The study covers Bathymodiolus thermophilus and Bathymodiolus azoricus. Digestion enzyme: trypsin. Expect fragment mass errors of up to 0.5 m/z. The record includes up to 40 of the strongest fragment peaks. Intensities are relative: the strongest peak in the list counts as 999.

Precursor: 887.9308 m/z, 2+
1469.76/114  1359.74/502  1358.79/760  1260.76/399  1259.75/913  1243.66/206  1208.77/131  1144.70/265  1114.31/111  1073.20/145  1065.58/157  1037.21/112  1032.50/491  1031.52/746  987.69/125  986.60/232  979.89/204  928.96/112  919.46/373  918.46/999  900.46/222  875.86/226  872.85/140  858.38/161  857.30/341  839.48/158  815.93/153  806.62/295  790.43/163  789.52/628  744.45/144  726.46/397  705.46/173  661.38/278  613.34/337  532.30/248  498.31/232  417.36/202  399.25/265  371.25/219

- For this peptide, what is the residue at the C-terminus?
  R = arginine.

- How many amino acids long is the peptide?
  15 residues in total.

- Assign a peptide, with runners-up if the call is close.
  EMGVVDLLEQEDEIR
Confidence: 0.99

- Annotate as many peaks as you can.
  399.25 is b4-H2O | 417.36 is y3 or b4 | 498.31 is b5-H2O | 532.30 is y4 | 613.34 is b6-H2O | 661.38 is y5 | 726.46 is b7-H2O | 744.45 is b7 | 789.52 is y6 | 790.43 is y6+i | 839.48 is b8-H2O | 900.46 is y7-H2O | 918.46 is y7 | 919.46 is y7+i | 986.60 is b9 | 987.69 is b9+i | 1031.52 is y8 | 1032.50 is y8+i | 1144.70 is y9 | 1243.66 is b11 | 1259.75 is y10 | 1260.76 is y10+i | 1358.79 is y11 | 1359.74 is y11+i | 1469.76 is b13-H2O

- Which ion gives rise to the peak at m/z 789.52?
  The ion observed at m/z 789.52 is y6. It represents the last 6 residues (QEDEIR), charge 1+.

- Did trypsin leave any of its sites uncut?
  None were missed.

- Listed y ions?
  y4, y5, y6, y7, y8, y9, y10 and y11.

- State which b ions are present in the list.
  b7, b9 and b11.